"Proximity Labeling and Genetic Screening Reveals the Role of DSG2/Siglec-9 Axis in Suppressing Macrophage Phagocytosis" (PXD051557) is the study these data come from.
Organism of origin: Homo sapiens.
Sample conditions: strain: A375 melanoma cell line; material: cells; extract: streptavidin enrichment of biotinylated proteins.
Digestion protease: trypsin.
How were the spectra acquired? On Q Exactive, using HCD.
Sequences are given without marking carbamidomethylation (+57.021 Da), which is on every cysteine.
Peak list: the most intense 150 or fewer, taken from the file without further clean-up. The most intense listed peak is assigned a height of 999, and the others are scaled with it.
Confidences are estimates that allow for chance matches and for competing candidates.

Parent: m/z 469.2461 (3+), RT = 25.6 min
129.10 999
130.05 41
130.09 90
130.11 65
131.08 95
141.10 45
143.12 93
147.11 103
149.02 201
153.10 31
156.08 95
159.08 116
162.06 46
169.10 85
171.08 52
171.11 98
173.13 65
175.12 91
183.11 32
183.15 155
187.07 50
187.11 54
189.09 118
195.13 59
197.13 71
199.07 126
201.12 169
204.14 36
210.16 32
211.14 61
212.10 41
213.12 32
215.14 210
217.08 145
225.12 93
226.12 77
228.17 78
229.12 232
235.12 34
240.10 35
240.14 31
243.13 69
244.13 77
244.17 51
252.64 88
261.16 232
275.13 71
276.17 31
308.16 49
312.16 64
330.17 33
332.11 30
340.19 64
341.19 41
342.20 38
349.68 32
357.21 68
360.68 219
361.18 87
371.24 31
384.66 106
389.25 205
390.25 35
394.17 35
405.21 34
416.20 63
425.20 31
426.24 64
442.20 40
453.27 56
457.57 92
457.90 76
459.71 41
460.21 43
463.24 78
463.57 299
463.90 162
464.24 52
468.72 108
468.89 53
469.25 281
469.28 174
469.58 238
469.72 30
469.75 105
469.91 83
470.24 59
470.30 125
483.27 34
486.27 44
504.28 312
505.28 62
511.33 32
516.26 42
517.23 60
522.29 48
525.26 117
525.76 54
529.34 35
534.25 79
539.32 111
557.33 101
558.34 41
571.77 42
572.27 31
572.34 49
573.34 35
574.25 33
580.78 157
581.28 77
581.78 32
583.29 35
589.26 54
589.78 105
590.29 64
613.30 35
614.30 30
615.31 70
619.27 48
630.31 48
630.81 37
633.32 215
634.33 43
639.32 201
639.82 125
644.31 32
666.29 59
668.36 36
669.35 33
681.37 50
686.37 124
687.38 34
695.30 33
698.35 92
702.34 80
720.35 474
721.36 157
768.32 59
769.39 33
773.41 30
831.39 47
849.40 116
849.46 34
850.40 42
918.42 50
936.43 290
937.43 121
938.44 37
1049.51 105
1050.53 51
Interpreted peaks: no assignments
Leading candidate: unknown